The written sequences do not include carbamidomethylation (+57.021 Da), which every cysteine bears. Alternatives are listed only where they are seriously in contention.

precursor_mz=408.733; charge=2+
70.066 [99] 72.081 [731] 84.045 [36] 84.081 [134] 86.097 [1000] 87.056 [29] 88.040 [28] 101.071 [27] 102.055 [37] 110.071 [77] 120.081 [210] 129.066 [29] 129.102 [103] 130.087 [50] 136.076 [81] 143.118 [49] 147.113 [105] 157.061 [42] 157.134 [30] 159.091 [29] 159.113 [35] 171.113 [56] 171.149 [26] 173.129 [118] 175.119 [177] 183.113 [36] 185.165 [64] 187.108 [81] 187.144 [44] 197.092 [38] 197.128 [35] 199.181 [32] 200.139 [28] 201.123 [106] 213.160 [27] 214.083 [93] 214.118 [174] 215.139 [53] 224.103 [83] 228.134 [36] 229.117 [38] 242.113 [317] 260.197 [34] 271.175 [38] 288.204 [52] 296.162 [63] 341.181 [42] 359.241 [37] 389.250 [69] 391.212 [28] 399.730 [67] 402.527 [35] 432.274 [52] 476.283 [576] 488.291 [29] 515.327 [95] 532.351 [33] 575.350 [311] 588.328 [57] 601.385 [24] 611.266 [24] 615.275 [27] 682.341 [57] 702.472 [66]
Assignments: {"175.119": "y1", "288.204": "y2", "389.250": "y3", "476.283": "y4", "575.350": "y5", "242.113": "b2", "341.181": "b3", "271.175": "y2-17", "224.103": "b2-18", "214.118": "a2", "399.730": "p-18^2", "159.113": "int. VS-28", "187.108": "int. VS", "187.144": "int. TI-28", "197.128": "int. TI-18", "215.139": "int. TI", "72.081": "imm V", "86.097": "imm L/I", "87.056": "imm N"}
Best match: [Formyl]-NVVSTIR
Estimated probability: 85%
PTMs: formylation on the N-terminus; Chemical formula: C34H61N11O12; Monoisotopic mass: 815.4501 Da; Bond coverage: 5 of 6; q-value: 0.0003; Observed mass: 815.451 Da; Residues the ladder does not order: N1-V2

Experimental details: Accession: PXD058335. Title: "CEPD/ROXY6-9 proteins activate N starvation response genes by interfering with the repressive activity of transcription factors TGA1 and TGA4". Sample origin: Arabidopsis thaliana. Sample details: strain: Col-0; material: root; treatment: biotin 150 µM, 1 h; extract: streptavidin pull-down of biotinylated proteins. Peptides were generated by digestion with trypsin. Spectra were acquired on Q Exactive HF. Note that fragments of known charge are reported as if singly charged.